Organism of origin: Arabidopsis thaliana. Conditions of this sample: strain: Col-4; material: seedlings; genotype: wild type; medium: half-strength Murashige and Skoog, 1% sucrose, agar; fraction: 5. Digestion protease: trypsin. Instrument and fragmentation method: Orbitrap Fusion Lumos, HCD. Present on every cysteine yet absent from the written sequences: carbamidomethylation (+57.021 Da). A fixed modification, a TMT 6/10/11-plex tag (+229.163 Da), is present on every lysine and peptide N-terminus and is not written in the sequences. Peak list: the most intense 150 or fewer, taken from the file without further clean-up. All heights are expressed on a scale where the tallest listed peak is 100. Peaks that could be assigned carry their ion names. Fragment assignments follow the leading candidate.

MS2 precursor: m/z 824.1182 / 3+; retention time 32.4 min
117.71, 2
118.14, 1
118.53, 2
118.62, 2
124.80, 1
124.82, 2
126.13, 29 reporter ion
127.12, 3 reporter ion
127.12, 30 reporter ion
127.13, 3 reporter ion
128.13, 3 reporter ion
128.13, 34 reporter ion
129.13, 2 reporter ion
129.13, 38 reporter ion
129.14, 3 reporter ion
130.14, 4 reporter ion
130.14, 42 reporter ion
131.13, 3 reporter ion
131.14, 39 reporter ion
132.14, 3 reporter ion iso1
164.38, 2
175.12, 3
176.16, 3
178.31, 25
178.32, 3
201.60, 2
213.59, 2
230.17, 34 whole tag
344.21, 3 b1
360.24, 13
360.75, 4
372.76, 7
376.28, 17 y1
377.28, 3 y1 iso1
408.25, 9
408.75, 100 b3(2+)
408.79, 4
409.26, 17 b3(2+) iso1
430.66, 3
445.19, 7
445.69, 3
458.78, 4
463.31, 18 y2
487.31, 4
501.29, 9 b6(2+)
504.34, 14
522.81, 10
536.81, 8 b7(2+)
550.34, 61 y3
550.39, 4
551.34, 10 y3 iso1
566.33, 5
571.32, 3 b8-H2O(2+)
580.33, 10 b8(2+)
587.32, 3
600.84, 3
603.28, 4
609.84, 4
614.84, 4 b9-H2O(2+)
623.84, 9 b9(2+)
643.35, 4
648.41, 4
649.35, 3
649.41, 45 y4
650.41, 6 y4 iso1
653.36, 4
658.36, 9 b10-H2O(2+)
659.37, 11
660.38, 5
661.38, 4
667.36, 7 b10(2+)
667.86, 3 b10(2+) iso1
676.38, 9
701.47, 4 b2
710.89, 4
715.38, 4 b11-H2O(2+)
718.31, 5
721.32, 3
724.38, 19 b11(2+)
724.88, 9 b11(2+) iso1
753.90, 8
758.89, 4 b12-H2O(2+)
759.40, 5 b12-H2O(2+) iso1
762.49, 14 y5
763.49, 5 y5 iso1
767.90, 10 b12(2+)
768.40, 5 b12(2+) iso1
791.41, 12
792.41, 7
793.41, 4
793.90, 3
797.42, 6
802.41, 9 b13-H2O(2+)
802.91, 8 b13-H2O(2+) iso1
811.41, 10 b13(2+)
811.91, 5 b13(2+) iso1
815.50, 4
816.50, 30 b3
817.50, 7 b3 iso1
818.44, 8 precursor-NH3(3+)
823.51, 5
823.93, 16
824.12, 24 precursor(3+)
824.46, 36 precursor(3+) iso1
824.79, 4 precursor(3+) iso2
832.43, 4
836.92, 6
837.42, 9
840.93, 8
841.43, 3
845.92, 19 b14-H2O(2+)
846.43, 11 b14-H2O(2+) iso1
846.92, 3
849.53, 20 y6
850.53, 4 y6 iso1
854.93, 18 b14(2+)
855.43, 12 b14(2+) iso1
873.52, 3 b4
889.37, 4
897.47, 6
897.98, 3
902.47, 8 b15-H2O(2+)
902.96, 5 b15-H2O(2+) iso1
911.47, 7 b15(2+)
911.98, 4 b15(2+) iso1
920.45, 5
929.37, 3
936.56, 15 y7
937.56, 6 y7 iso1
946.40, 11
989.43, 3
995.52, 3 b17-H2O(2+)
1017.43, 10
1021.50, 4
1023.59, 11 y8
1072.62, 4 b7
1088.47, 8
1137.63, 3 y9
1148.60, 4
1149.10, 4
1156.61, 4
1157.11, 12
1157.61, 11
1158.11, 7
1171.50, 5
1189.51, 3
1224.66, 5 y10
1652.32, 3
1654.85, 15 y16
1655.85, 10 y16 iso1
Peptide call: NKN(+0.98)GAGASSSNSSSLVSSK
Confidence: almost certain, 99%
Not ruled out: n/a
Mods: deamidation on N3
Monoisotopic mass: 2469.3279 Da
Explained intensity: 71%
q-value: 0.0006